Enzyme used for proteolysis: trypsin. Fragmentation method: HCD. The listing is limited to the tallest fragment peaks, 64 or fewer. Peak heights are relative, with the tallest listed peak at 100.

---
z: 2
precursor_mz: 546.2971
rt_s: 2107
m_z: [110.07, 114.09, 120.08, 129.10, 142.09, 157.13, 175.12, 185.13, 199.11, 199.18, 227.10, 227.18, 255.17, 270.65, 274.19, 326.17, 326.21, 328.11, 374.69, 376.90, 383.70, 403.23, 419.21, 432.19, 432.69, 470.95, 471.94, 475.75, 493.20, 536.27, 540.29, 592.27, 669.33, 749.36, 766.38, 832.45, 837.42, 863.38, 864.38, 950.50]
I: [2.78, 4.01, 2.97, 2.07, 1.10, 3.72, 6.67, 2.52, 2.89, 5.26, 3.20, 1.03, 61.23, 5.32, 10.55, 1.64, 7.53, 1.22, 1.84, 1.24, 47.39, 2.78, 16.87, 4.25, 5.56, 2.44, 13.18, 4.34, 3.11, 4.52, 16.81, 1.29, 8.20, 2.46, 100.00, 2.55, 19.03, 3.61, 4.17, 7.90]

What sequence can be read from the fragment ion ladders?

The precursor's neutral mass is 1090.580 Da, given m/z 546.2971 and charge 2+.

y-ion series, C-terminus onward, starting at 19.018 (water plus a proton):
y1 175.12: +156.10 = R
y2 274.19: +99.07 = V
y3 403.23: +129.04 = E
y4 540.29: +137.06 = H
y5 669.33: +129.04 = E
y6 766.38: +97.05 = P
y7 837.42: +71.04 = A
y8 950.50: +113.08 = L/I
Taking the last y ion from MH+ leaves 141.09 = V with the terminal +42.01

b ladder (N-terminus first), start = proton (1.007):
b1 142.09: +141.08 = V with the terminal +42.01
b2 255.17: +113.08 = L/I
b3 326.21: +71.04 = A

Sequence matched: (+42.01)-VLAPEHEVR (theoretical mass 1090.577 Da). The mass differences alone cannot distinguish L from I.

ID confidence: very high, 99%
What each peak is:
766.38 y6
255.17 b2
383.70 y6++
837.42 y7
419.21 y7++
540.29 y4
274.19 y2
669.33 y5
950.50 y8
326.21 b3
175.12 y1
270.65 y4++
475.75 y8++
114.09 a1
157.13 internal LA-CO
227.10 internal PE
493.20 internal PEHE
199.11 internal PE-CO
403.23 y3
110.07 immonium H
185.13 internal LA
749.36 y6-NH3
374.69 y6-H2O++
592.27 internal PEHEV
142.09 b1
227.18 a2